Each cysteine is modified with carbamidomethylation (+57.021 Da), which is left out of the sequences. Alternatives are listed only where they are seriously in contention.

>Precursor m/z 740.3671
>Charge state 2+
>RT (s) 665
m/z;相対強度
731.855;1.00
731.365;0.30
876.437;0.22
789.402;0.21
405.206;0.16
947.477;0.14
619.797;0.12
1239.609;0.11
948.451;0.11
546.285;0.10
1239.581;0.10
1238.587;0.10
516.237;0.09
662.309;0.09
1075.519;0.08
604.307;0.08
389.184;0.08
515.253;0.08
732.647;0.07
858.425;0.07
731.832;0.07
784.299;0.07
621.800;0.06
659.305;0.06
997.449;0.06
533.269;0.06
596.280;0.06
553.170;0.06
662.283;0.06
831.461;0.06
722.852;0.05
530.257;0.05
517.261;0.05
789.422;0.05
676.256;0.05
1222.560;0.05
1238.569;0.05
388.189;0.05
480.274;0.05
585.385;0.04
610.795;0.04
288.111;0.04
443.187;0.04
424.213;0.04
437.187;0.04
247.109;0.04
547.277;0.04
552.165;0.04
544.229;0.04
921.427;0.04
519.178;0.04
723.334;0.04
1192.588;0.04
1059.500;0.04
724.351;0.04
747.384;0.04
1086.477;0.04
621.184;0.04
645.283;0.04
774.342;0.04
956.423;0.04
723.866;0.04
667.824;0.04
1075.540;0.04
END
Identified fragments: y4 (546.285), y6 (789.402), y7 (876.437), y8 (947.477), y9 (1075.540), y10 (1238.587), y10(2+) (619.797), b3 (405.206), b4 (533.269), b5 (604.307), y7-H2O (858.425), y10-H2O(2+) (610.795), y11-NH3(2+) (667.824), b3-NH3 (388.189), b4-H2O (515.253), b4-NH3 (516.237), parent-H2O(2+) (731.365), parent-NH3(2+) (731.855), y10 13C (1239.581)
Sequence: QLYQASKDELER
Reliability: 99%
Mods: none
Molecular formula: C63H102N18O23
Theoretical neutral mass: 1478.7365 Da
Precursor mass error: -11.4 ppm
Intensity explained: 56%
Bond coverage: 6 of 11
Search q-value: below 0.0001
Residues whose order the peaks leave open: Q1-L2, K7-D8, E9-R12

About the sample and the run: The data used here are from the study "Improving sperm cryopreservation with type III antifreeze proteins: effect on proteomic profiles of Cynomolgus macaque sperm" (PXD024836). Sample conditions: organism: Macaca fascicularis; material: sperm. The proteins were cleaved with trypsin. These spectra were measured on timsTOF Pro.